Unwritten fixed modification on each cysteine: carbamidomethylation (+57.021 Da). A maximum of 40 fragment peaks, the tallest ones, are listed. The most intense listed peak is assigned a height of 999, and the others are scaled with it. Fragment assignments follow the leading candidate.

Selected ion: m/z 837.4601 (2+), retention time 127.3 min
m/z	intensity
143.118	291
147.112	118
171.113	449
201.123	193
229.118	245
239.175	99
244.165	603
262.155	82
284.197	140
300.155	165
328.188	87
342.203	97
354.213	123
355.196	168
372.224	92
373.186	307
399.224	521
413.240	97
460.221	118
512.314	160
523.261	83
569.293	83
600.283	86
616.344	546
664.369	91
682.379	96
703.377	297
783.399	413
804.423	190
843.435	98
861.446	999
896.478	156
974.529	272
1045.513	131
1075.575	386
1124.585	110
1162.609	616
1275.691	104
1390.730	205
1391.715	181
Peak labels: 143.118 (a2); 147.112 (y1); 171.113 (b2); 201.123 (int(LS)); 229.118 (int(ID)); 244.165 (y2); 284.197 (b3); 328.188 (int(VID)); 342.203 (int(IDL)); 354.213 (y3-H2O); 355.196 (y3-NH3); 372.224 (y3); 373.186 (int(PFQ)); 399.224 (b4); 460.221 (int(SPFQ)); 616.344 (y5); 682.379 (b7-H2O); 703.377 (y6); 804.423 (y7); 843.435 (y8-H2O); 861.446 (y8); 974.529 (y9); 1075.575 (y10); 1162.609 (y11); 1275.691 (y12); 1390.730 (y13)
Candidates, best first: {"AVIDLSTLGTSPFQPK": "confident"}
Elemental formula: C76H124N18O24 | Cleavages seen: 13 of 15 | Order taken from the database: A1-V2, P12-F13

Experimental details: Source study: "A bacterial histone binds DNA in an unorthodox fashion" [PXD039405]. Experimental condition: organism: Bdellovibrio bacteriovorus; material: cells; extract: whole cell extract; method: Q Exactive, HCD, 120 min gradient. Proteolysis: trypsin. Fragmentation type: HCD.